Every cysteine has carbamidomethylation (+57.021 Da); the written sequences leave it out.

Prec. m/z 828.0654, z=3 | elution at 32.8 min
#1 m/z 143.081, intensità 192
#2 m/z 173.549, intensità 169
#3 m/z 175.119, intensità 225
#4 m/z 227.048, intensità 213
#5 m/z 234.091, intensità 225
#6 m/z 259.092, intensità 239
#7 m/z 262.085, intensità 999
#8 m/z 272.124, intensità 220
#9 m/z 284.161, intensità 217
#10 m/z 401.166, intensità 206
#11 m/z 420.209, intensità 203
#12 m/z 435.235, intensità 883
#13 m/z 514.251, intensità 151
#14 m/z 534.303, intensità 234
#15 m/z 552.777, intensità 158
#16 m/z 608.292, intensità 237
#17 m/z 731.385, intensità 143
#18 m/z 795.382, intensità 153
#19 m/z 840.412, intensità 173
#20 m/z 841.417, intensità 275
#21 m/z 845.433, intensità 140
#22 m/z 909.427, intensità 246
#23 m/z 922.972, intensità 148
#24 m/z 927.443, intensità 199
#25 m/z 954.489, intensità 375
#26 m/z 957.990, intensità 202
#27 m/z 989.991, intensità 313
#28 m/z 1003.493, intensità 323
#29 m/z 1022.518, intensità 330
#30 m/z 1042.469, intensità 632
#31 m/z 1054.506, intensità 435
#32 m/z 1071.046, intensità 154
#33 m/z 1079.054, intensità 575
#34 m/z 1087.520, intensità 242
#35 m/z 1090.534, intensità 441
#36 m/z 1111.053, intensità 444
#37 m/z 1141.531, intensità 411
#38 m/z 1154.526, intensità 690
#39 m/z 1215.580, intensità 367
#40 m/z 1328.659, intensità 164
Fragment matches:
y1 175.12
y3 435.24
y4 534.30
y6 795.38
y7 909.43
y10 1154.53
y17^2 989.99
y18^2 1054.51
y19^2 1111.05
b2 262.09
b9 1087.52
b10 1215.58
b10^2 608.29
b11 1328.66
y6-CH4SO 731.39
y9-CH4SO 1003.49
y10-CH4SO 1090.53
y17-CH4SO^2 957.99
y18-CH4SO^2 1022.52
y19-CH4SO^2 1079.05
a2 234.09
Peptide: TCLEALRENQISGTNNM[+15.9949]VPYR (good, 95%)
PTMs: oxidation on M17; Calculated monoisotopic mass: 2481.1740 Da; Error: +0.1 ppm; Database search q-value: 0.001; Neutral mass: 2481.174 Da

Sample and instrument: The proteins underwent trypsin digestion. The mass spectrometer was Orbitrap Fusion.